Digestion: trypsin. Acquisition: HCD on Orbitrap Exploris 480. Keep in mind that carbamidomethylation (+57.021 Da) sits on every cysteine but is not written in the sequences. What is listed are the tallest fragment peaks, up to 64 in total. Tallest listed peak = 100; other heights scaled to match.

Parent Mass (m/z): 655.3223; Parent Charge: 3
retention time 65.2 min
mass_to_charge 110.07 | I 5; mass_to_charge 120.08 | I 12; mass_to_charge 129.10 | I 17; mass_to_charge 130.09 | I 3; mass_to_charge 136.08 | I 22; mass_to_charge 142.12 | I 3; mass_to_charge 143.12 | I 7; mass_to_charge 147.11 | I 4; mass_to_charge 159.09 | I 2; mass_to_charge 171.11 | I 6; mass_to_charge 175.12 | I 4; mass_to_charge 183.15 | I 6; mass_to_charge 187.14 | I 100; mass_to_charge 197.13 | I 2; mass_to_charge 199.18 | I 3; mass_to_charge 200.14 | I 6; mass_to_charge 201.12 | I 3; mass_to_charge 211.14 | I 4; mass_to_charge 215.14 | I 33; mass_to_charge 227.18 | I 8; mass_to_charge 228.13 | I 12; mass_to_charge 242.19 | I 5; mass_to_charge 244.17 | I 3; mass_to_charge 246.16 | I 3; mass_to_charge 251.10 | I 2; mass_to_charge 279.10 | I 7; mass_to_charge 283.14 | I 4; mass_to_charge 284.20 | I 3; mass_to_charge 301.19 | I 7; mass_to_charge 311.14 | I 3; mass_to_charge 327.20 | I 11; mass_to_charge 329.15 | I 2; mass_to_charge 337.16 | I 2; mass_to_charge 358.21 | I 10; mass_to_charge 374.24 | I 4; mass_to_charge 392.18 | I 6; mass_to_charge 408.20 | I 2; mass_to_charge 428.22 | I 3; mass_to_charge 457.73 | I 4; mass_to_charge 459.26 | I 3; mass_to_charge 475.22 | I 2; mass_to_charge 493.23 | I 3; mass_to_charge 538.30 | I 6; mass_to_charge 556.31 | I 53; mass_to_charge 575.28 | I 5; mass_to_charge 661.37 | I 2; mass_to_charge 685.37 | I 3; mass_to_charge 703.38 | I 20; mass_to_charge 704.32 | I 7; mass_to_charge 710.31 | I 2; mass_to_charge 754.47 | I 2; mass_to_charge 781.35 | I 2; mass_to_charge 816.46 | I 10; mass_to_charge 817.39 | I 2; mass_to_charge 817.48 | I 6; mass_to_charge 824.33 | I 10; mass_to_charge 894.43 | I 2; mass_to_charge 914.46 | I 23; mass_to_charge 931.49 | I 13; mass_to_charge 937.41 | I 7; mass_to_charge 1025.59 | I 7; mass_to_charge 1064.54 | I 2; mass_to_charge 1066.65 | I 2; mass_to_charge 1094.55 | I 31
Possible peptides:
* AHQAWDDILPLEEAEAR - 0.90
Mods: none | Monoisotopic mass: 1962.9436 Da | Neutral mass: 1962.945 Da
Peak identities:
- imm(H), 110.07
- imm(W), 159.09
- y1+, 175.12
- y2+, 246.16
- b3+, 337.16
- b4+, 408.20
- y8++, 457.73
- y5+, 575.28
- y6+, 704.32
- y7+, 817.39
- b7+, 824.33
- y8+, 914.46
- b8+, 937.41
Probably mixed in: TIYNLFPTGPGK/2 at m/z 654.35, with y1+ 147.11, b2+ 215.14, y3+ 301.19, y4+ 358.21, y5+ 459.26, y6+ 556.31, y7+ 703.38, y8+ 816.46